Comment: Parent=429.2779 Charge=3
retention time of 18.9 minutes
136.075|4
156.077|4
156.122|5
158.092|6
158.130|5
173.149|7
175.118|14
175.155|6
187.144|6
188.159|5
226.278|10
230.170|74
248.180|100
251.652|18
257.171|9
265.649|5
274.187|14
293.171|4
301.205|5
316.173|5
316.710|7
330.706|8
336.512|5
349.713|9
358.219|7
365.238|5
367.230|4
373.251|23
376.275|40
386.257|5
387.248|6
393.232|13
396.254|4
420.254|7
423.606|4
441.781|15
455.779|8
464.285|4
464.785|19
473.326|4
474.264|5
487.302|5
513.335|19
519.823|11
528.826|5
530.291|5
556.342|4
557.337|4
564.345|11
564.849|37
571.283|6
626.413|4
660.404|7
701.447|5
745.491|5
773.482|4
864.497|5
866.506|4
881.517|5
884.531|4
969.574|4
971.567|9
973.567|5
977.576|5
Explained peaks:
  230.17 tag ion
  257.17 b_4²⁺
  330.71 y_3²⁺
  376.28 y_1
  387.25 b_6²⁺
  423.61 prec-NH3³⁺
  455.78 b_7²⁺
  513.34 b_4
  626.41 b_5
  660.40 y_3
  745.49 a_6
  773.48 b_6
Leading candidate: TVRRLFHK[+229.1629] - moderate, 70%

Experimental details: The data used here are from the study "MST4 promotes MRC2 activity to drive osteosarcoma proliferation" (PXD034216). Sample: Homo sapiens. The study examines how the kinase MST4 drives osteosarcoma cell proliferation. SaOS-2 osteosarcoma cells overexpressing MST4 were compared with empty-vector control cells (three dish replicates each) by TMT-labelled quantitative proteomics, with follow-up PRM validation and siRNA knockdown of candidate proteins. The sample: strain: SaOS-2; material: osteosarcoma cells; tmt mix: MST4 overexpression and empty vector control, three replicates each. The protein sample was treated with trypsin for digestion. These are HCD spectra acquired on Orbitrap Fusion.